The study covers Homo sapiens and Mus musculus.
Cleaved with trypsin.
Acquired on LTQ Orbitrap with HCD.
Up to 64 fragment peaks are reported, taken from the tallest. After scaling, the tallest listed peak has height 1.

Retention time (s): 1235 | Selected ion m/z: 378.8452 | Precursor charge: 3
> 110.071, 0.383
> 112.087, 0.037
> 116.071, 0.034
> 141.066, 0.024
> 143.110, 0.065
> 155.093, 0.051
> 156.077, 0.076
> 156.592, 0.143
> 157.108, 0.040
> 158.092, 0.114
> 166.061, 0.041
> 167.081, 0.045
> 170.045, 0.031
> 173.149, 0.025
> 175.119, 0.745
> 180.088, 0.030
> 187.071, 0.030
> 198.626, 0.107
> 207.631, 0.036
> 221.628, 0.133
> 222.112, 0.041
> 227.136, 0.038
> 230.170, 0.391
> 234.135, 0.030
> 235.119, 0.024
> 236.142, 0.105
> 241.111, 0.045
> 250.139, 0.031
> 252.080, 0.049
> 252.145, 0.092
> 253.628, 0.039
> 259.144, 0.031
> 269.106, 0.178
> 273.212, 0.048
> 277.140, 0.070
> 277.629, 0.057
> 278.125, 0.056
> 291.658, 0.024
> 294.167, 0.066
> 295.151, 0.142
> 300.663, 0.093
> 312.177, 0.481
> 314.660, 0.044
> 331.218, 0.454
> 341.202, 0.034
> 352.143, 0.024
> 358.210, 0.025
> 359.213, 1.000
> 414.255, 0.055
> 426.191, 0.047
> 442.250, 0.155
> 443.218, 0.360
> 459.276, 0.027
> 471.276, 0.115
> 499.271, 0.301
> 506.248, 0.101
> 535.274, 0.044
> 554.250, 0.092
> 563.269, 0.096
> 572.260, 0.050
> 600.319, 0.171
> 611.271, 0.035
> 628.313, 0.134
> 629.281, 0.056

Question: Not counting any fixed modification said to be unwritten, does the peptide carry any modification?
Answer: Yes, report a TMT 6/10/11-plex tag on the N-terminus and oxidation on M2.

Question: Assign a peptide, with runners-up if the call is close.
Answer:
1) (tmt)-EM(ox)GEMHR: 99%

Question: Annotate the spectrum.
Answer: 110.071 [H immonium]; 112.087 [R-NH3 immonium]; 156.592 [y2(2+)]; 157.108 [y1-H2O]; 158.092 [y1-NH3]; 175.119 [y1]; 187.071 [internal-GE]; 222.112 [y3(2+)]; 230.170 [tag ion]; 241.111 [internal-MH-CO]; 269.106 [internal-MH]; 277.629 [y4-H2O(2+)]; 294.167 [y2-H2O]; 295.151 [y2-NH3]; 312.177 [y2]; 331.218 [a1]; 359.213 [b1]; 426.191 [y3-NH3]; 442.250 [b2-CH4SO]; 443.218 [y3]; 499.271 [b3-CH4SO]; 506.248 [b2]; 535.274 [a3]; 554.250 [y4-H2O]; 563.269 [b3]; 572.260 [y4]; 611.271 [y5-H2O]; 628.313 [b4-CH4SO]; 629.281 [y5]

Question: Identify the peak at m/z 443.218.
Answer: That peak, m/z 443.218, is y3: the last 3 residues (MHR), charge 1+.

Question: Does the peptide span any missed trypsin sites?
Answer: Zero missed sites.

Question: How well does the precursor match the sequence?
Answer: That is an error of -2.0 ppm, since the calculated m/z is 378.8460.